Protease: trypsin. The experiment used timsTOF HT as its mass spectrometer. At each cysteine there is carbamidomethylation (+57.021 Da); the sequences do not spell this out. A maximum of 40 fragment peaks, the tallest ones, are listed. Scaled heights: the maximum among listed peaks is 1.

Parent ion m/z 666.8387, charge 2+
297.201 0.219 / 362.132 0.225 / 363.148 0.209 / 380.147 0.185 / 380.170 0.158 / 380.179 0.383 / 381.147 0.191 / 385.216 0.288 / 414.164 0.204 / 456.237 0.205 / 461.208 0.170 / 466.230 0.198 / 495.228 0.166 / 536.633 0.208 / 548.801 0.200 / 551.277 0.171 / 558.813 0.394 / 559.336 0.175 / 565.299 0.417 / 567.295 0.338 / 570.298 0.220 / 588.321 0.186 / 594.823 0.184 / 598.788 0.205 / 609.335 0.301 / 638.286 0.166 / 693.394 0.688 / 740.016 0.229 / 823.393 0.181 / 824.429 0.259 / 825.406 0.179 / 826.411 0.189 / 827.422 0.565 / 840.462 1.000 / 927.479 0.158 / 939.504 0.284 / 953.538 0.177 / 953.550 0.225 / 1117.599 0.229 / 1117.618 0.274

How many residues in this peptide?
It has 11 residues.

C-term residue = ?
K, that is, lysine.

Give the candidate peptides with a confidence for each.
* DTYLFKPSSFK, high, 99%

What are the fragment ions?
565.299: y(5)+ | 693.394: y(6)+ | 840.462: y(7)+ | 953.550: y(8)+ | 558.813: y(9)++ | 609.335: y(10)++ | 380.147: b(3)+ | 362.132: b(3)-H2O+